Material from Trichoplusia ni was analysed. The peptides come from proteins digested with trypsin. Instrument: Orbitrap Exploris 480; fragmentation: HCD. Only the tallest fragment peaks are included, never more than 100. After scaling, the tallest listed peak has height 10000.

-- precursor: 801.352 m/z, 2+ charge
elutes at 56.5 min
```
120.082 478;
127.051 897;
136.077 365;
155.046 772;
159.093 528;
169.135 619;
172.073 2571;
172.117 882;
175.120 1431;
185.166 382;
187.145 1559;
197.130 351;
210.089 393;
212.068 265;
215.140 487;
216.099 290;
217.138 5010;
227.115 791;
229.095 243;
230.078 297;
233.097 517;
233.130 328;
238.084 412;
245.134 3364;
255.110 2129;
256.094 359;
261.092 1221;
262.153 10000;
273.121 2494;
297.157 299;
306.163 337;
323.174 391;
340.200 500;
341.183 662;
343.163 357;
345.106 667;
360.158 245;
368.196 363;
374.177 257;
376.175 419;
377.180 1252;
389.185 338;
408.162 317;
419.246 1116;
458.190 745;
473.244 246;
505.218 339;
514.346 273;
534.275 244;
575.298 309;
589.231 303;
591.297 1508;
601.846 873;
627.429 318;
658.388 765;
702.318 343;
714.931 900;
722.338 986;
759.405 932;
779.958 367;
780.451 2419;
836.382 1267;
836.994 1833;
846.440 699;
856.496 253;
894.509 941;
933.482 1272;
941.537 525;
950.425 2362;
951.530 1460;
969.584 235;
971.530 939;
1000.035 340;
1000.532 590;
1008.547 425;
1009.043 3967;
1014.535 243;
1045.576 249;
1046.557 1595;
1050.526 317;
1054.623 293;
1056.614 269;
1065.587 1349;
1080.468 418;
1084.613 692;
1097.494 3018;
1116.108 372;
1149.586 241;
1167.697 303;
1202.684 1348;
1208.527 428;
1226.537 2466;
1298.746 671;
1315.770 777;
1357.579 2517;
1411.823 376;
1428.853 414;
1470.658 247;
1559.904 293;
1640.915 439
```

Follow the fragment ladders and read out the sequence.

Neutral mass 1600.689 Da (precursor m/z 801.352, 2+).

Reading from the C-terminal end, the y series starts at water plus a proton (19.018):
y1 175.120: +156.102 = R
y2 306.163: +131.043 = M
y3 419.246: +113.083 = L/I
y4 534.275: +115.029 = D
y5 591.297: +57.022 = G
y6 722.338: +131.041 = M
y7 836.382: +114.044 = N
y8 950.425: +114.043 = N
y9 1097.494: +147.069 = F
y10 1226.537: +129.043 = E
y11 1357.579: +131.042 = M
y12 1470.658: +113.079 = L/I
From the last y ion to the whole peptide (MH+): 131.04 = M

b ladder, read from the N-terminal end, beginning with a proton (1.007):
b2 245.134: +244.127 = a gap (could be F + P, or L/I + M, in either order)
b3 376.175: +131.041 = M
b4 505.218: +129.043 = E

The matching peptide is MLMEFNNMGDLMR; 1600.687 Da is its calculated mass. Note that the steps do not separate L from I.

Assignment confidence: 0.99
Matched peaks:
m/z 217.14: a2
m/z 245.13: b2
m/z 1097.49: y9
m/z 1357.58: y11
m/z 1226.54: y10
m/z 950.43: y8
m/z 591.30: y5
m/z 175.12: y1
m/z 836.38: y7
m/z 419.25: y3
m/z 722.34: y6
m/z 120.08: immonium F
m/z 1208.53: y10-18
m/z 376.18: b3
m/z 1080.47: y9-17
m/z 505.22: b4
m/z 306.16: y2
m/z 408.16: internal MEF
m/z 374.18: internal LME
m/z 1470.66: y12
m/z 534.28: y4